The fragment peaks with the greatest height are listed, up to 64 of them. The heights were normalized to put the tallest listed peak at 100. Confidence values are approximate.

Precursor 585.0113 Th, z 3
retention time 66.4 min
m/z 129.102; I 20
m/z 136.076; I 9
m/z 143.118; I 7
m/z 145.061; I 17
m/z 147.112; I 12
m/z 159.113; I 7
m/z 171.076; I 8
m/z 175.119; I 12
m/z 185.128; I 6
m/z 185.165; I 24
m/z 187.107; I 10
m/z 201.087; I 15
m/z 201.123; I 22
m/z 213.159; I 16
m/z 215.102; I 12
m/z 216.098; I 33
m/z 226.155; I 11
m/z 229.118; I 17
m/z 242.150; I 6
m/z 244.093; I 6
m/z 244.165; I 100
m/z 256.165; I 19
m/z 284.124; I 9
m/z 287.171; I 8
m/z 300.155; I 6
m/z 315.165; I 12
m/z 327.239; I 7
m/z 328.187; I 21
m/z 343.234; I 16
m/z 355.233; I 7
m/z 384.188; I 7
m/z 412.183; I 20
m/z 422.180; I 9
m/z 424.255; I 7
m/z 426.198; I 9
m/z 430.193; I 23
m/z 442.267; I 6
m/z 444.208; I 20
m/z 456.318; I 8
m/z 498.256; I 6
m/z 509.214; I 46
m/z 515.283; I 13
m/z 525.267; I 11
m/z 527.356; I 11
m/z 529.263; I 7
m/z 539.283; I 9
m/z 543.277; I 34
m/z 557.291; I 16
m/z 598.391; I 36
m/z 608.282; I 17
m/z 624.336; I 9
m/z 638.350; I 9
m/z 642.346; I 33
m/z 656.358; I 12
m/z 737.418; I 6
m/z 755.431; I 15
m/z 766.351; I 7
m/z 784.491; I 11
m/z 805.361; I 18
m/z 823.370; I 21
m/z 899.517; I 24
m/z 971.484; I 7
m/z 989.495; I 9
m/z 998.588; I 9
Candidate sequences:
#1 SGAVDIVIVDSVAALVPK - 99%
Modifications: none; Chemical formula: C79H137N19O25; Calculated mass: 1752.0033 Da; Share of listed intensity explained: 67%; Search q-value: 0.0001; From protein: Protein RecA (recA, C7GC99); Position in protein: 147-164; Species: Roseburia intestinalis; Measured neutral mass: 1752.012 Da
Fragment ions:
m/z 129.102; I 20; ann y1-H2O
m/z 136.076; I 9; ann n/a
m/z 143.118; I 7; ann n/a
m/z 145.061; I 17; ann b2
m/z 147.112; I 12; ann y1
m/z 159.113; I 7; ann internal-SV-CO
m/z 171.076; I 8; ann n/a
m/z 175.119; I 12; ann n/a
m/z 185.128; I 6; ann internal-AL
m/z 185.165; I 24; ann internal-IV-CO
m/z 187.107; I 10; ann internal-SV
m/z 201.087; I 15; ann n/a
m/z 201.123; I 22; ann internal-DI-CO
m/z 213.159; I 16; ann internal-IV
m/z 215.102; I 12; ann internal-VD
m/z 216.098; I 33; ann b3
m/z 226.155; I 11; ann y2-H2O
m/z 229.118; I 17; ann internal-DI
m/z 242.150; I 6; ann internal-VAA
m/z 244.093; I 6; ann n/a
m/z 244.165; I 100; ann y2
m/z 256.165; I 19; ann internal-AAL
m/z 284.124; I 9; ann n/a
m/z 287.171; I 8; ann a4
m/z 300.155; I 6; ann n/a
m/z 315.165; I 12; ann b4
m/z 327.239; I 7; ann n/a
m/z 328.187; I 21; ann internal-VDI
m/z 343.234; I 16; ann y3
m/z 355.233; I 7; ann internal-VAAL
m/z 384.188; I 7; ann n/a
m/z 412.183; I 20; ann b5-H2O
m/z 422.180; I 9; ann n/a
m/z 424.255; I 7; ann n/a
m/z 426.198; I 9; ann n/a
m/z 430.193; I 23; ann b5
m/z 442.267; I 6; ann n/a
m/z 444.208; I 20; ann n/a
m/z 456.318; I 8; ann y4
m/z 498.256; I 6; ann n/a
m/z 509.214; I 46; ann n/a
m/z 515.283; I 13; ann a6
m/z 525.267; I 11; ann b6-H2O
m/z 527.356; I 11; ann y5
m/z 529.263; I 7; ann n/a
m/z 539.283; I 9; ann n/a
m/z 543.277; I 34; ann b6
m/z 557.291; I 16; ann n/a
m/z 598.391; I 36; ann y6
m/z 608.282; I 17; ann n/a
m/z 624.336; I 9; ann b7-H2O
m/z 638.350; I 9; ann n/a
m/z 642.346; I 33; ann b7
m/z 656.358; I 12; ann n/a
m/z 737.418; I 6; ann b8-H2O
m/z 755.431; I 15; ann b8
m/z 766.351; I 7; ann n/a
m/z 784.491; I 11; ann y8
m/z 805.361; I 18; ann n/a
m/z 823.370; I 21; ann n/a
m/z 899.517; I 24; ann y9
m/z 971.484; I 7; ann n/a
m/z 989.495; I 9; ann n/a
m/z 998.588; I 9; ann y10
Probably co-isolated: ENFKLLEDLAEVLGGTVSC(+57.02)SR/4 at m/z 585.05, with y1 175.119, b2 244.093, y3 422.180, y4 509.214, y5 608.282, y7 766.351, y8 823.370, b8 989.495

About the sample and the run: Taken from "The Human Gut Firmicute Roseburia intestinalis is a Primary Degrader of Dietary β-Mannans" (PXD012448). The analysed material came from Roseburia intestinalis L1-82. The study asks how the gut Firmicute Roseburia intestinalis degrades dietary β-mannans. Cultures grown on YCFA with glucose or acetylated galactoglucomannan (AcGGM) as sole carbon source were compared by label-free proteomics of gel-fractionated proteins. The sample: strain: L1-82; genome: PRJNA30005; medium: YCFA with 0.5% glucose; time: mid-exponential phase. The enzyme used for digestion was trypsin. Instrument = Q Exactive; fragmentation = HCD.